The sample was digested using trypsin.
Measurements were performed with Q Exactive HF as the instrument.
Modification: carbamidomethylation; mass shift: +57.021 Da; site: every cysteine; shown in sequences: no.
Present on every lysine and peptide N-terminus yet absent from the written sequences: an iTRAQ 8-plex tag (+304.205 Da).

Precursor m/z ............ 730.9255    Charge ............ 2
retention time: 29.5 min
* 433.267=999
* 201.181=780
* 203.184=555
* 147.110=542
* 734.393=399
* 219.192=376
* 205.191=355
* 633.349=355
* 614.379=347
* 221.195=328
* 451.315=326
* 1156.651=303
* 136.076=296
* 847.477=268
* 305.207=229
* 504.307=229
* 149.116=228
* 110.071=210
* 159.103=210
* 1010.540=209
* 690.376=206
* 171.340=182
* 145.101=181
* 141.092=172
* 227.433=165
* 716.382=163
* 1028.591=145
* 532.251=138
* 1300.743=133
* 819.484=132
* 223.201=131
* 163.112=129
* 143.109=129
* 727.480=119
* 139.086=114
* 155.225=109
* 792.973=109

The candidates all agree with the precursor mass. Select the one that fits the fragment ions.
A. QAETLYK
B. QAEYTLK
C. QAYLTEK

Choose A, QAETLYK. Looking at matched b and y ions, we get 9 for A, 6 for B and 5 for C.

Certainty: very strong, 99%
Annotation:
451.32	y_1
614.38	y_2
1028.59	y_6
433.27	b_1
504.31	b_2
633.35	b_3
734.39	b_4
847.48	b_5
1010.54	b_6
716.38	b_4-H2O
819.48	a_5
136.08	Imm-Y